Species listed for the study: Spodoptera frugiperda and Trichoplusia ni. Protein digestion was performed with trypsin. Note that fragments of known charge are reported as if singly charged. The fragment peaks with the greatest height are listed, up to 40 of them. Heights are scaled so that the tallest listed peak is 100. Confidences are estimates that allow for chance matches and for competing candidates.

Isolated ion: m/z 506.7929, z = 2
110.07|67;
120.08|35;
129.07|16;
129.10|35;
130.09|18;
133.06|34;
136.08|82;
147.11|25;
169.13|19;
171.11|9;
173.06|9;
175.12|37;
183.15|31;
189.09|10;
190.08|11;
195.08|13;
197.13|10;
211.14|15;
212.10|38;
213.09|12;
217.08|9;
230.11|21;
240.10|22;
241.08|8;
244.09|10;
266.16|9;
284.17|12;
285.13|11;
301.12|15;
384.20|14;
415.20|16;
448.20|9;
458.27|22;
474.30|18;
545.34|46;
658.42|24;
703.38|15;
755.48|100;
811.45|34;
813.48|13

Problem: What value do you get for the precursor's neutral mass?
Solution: Applying (m/z − 1.00728) × 2 yields 1011.571 Da.

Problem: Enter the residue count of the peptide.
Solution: 9 residues.

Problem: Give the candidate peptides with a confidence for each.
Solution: QEPLASVIR
Chance of being right: 0.99

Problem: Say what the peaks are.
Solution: 175.12 = y_1 | 474.30 = y_4 | 545.34 = y_5 | 658.42 = y_6 | 755.48 = y_7 | 240.10 = b_2-H2O | 241.08 = b_2-NH3 | 230.11 = a_2

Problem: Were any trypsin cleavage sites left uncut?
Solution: Zero missed sites.

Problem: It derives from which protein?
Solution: Protein furry isoform X1 (LOC118261721, A0A9R0EGU3, Spodoptera frugiperda), residues 800 to 808; number of other genes with the same peptide: 2.